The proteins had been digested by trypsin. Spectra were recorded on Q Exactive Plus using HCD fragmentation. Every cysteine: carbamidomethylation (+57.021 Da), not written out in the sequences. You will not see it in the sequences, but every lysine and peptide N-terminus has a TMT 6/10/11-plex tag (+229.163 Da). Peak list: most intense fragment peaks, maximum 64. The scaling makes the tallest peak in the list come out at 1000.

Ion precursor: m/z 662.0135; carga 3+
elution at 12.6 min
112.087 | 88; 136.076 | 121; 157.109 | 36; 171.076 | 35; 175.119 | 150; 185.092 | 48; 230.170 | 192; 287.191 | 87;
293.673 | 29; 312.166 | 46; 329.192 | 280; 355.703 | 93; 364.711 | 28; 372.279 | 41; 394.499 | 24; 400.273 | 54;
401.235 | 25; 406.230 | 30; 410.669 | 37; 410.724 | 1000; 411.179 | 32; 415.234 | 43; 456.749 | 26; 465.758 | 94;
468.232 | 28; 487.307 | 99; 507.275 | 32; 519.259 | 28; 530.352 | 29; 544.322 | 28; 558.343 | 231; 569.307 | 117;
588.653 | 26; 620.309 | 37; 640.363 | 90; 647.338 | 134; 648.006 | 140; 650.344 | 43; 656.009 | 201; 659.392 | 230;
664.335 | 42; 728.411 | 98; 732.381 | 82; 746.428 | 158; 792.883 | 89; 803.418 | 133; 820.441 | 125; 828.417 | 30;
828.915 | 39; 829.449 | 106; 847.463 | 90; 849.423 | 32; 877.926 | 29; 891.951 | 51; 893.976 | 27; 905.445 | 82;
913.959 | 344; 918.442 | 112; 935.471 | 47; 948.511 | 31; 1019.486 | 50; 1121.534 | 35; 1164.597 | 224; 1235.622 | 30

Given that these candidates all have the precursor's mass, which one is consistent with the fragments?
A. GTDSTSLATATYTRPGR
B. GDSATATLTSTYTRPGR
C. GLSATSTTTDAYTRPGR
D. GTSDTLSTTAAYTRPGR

The answer is C, GLSATSTTTDAYTRPGR.

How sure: secure
What each peak is: 112.087 immonium R-NH3 | 136.076 immonium Y | 157.109 y1-H2O+ | 175.119 y1+ | 230.170 cleaved tag | 287.191 b1+ | 293.673 y5++ | 312.166 y3-NH3+ | 329.192 y3+ | 372.279 a2+ | 400.273 b2+ | 410.724 y7++ | 468.232 y8++ | 487.307 b3+ | 558.343 b4+ | 569.307 y5-NH3+ | 656.009 precursor-H2O+++ | 659.392 b5+ | 728.411 b6-H2O+ | 732.381 y6-NH3+ | 746.428 b6+ | 792.883 y15++ | 803.418 y7-NH3+ | 820.441 y7+ | 828.417 b14++ | 828.915 b14++ 13C | 829.449 b7-H2O+ | 847.463 b7+ | 849.423 y16++ | 905.445 b16++ | 918.442 y8-NH3+ | 935.471 y8+ | 948.511 b8+ | 1019.486 y9-NH3+ | 1164.597 b10+ | 1235.622 b11+